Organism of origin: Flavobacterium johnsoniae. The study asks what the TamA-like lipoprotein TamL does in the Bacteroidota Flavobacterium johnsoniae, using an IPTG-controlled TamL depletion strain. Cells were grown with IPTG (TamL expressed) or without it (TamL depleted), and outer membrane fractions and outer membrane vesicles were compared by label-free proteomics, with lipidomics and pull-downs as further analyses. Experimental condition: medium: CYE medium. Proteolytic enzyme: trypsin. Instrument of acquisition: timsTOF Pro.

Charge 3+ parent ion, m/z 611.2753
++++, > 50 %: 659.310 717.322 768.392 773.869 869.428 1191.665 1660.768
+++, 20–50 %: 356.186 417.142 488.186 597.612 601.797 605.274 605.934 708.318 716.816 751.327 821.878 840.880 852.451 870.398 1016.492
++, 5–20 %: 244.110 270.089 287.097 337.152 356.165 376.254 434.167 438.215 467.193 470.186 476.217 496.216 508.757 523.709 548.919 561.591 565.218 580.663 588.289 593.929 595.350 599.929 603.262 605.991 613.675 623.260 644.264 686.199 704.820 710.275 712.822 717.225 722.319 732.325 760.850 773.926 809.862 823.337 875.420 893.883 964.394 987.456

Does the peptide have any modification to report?
No, nothing to report.

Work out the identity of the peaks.
376.254 y3 +TKK, 356.186 y6^2 +DGY, 768.392 y7 +G, 869.428 y8 +T, 1016.492 y9 +F, 508.757 y9^2, 601.797 y10^2 +W, 659.310 y11^2 +D, 716.816 y12^2 +D, 287.097 b3 +GDN, 708.318 y12-NH3^2, 821.878 y14-NH3^2, 605.274 parent-H2O^3, 417.142 DDW internal

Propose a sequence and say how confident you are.
GDNIDDWFTGDGYTKK (confidence 99%)

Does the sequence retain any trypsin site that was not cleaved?
Number missed: 1, directly after K15.

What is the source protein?
GldM (gldM, Q5EGM3), residues 121 to 136 (shared; other genes: 2).

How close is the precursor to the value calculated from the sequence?
Taking 611.2760 as the calculated m/z, the error equals -1.1 ppm.

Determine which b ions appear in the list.
b3.